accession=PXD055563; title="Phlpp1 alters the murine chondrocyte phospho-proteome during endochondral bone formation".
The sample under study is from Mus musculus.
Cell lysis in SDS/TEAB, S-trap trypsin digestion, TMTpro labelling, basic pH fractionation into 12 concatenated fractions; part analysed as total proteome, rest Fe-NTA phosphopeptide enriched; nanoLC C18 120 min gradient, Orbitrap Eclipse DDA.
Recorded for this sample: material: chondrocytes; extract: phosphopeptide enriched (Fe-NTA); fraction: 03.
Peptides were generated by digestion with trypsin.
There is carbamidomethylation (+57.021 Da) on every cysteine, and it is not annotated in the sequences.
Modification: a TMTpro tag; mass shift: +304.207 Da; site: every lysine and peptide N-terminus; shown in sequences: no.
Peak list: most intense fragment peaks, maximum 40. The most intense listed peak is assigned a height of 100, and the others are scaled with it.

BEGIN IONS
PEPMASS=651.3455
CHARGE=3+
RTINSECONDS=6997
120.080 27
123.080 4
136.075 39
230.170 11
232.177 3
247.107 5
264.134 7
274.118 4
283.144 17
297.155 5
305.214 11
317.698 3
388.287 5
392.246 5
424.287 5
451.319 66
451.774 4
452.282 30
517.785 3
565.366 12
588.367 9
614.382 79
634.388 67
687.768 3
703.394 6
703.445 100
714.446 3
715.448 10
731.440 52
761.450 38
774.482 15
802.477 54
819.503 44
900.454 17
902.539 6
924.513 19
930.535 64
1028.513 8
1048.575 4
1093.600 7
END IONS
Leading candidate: FLS[+79.9663]PAQYFYK, very strong, 99%
Monoisotopic mass: 1951.0142 Da
Explained intensity: 69%
Bond coverage: 7 of 9
Protein's organism: Mus musculus
Neutral mass: 1951.015 Da
Order not shown by the fragments: S3-A5
Interpreted peaks:
  451.319 y1
  614.382 y2
  761.450 y3
  924.513 y4
  452.282 b1
  565.366 b2
  900.454 b5
  1028.513 b6
  634.388 b3-H3PO4
  731.440 b4-H3PO4
  802.477 b5-H3PO4
  930.535 b6-H3PO4
  1093.600 b7-H3PO4
  424.287 a1
  297.155 PAQ internal
  120.080 imm(F)
  136.075 imm(Y)
  305.214 cleaved tag